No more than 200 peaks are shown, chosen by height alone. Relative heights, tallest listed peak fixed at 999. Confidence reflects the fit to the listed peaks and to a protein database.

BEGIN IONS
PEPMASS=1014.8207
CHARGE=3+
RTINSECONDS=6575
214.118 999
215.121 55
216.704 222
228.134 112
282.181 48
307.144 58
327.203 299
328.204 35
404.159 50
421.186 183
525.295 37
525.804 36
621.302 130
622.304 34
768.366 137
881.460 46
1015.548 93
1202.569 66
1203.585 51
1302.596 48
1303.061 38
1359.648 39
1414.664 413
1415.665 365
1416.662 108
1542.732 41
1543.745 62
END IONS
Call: VNIINGNGYYNMFKPDGTYLFSINC[Carbamidomethyl]K (prob. 90%)
Modifications: carbamidomethylation on C25; Elemental formula: C138H204N34O40S2; Monoisotopic mass: 3041.4415 Da; Precursor mass error: -0.4 ppm; From protein: Mid-cell-anchored protein Z (mapZ, A0AAX1JZV0); Protein positions: 504-529; Species: Streptococcus mutans; Neutral mass: 3041.440 Da; Order not shown by the fragments: V1-N2, I4-F13, P15-D16, G17-Y19, S22-I23, C25-K26
Ions assigned: 214.118 [b2], 215.121 [b2 isotope], 228.134 [NI internal], 307.144 [y2], 327.203 [b3], 328.204 [b3 isotope], 404.159 [y3-NH3], 421.186 [y3], 621.302 [y5], 622.304 [y5 isotope], 768.366 [y6], 881.460 [y7], 1202.569 [y10], 1359.648 [b24-H2O++], 1414.664 [y12], 1415.665 [y12 isotope], 1416.662 [y12 2nd isotope], 1542.732 [y13], 1543.745 [y13 isotope]

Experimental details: Species sampled: Streptococcus mutans serotype C. Sample conditions: material: cytoplasmic membrane; medium: Terleckyj defined medium; genotype: srtA deletion. The digest was prepared with trypsin. Spectra from Q Exactive HF.